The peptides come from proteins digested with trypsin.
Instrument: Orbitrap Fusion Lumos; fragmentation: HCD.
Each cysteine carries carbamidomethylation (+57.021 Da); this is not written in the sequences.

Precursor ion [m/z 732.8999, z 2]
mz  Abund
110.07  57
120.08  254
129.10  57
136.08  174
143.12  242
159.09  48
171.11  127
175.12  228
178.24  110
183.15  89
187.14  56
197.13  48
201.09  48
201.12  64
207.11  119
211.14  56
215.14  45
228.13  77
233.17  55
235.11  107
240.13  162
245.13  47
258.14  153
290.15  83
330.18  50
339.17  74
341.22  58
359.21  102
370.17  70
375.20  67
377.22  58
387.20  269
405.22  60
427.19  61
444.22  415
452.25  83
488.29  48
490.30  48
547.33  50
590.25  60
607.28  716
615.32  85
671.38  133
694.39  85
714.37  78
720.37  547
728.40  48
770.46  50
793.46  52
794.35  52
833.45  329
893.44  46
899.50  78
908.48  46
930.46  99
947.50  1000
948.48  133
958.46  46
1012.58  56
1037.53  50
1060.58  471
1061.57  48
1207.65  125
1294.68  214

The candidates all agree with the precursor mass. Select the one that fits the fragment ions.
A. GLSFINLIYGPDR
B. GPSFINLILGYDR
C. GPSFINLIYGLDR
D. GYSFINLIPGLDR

A, peptide GLSFINLIYGPDR.

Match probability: 99%
Labelled peaks: 120.08 immonium F | 136.08 immonium Y | 143.12 a2 | 171.11 b2 | 175.12 y1 | 201.12 int. LS | 207.11 int. SF-CO | 228.13 int. IN | 235.11 int. SF | 240.13 b3-H2O | 258.14 b3 | 290.15 y2 | 370.17 y3-NH3 | 375.20 int. FIN | 377.22 a4 | 387.20 y3 | 405.22 b4 | 427.19 y4-NH3 | 444.22 y4 | 488.29 int. FINL | 590.25 y5-NH3 | 607.28 y5 | 615.32 b6-NH3 | 720.37 y6 | 728.40 b7-NH3 | 833.45 y7 | 930.46 y8-NH3 | 947.50 y8 | 1060.58 y9 | 1061.57 b10-NH3 | 1207.65 y10 | 1294.68 y11